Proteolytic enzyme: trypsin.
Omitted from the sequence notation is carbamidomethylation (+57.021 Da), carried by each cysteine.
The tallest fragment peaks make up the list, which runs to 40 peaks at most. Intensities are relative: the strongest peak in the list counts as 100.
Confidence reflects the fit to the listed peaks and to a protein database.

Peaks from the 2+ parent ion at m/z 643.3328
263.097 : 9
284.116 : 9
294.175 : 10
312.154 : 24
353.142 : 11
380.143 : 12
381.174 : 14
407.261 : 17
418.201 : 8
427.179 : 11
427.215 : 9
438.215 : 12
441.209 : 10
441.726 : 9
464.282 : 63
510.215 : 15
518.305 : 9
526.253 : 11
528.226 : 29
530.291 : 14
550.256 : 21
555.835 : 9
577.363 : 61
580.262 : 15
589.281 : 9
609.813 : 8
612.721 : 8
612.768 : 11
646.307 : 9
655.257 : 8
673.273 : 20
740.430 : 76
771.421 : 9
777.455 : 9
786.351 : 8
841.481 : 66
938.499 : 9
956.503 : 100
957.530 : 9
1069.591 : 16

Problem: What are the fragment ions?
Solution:
  294.175 y2 +FK
  407.261 y3 +L
  464.282 y4 +G
  577.363 y5 +L
  740.430 y6 +Y
  841.481 y7 +T
  956.503 y8 +D
  1069.591 y9 +I
  938.499 y8-H2O
  312.154 b3-H2O
  427.179 b4-H2O
  528.226 b5-H2O
  380.143 int DTY

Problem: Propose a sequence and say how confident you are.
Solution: ESIDTYLGLFK
Estimated probability: 99%
Close rivals: nothing close

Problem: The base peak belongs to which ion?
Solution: The peak at m/z 956.503 is assigned to y8, which represents the last 8 residues (DTYLGLFK), charge 1+.

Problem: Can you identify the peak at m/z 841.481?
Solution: The peak at m/z 841.481 is the ion y7, which here means the last 7 residues (TYLGLFK), charge 1+.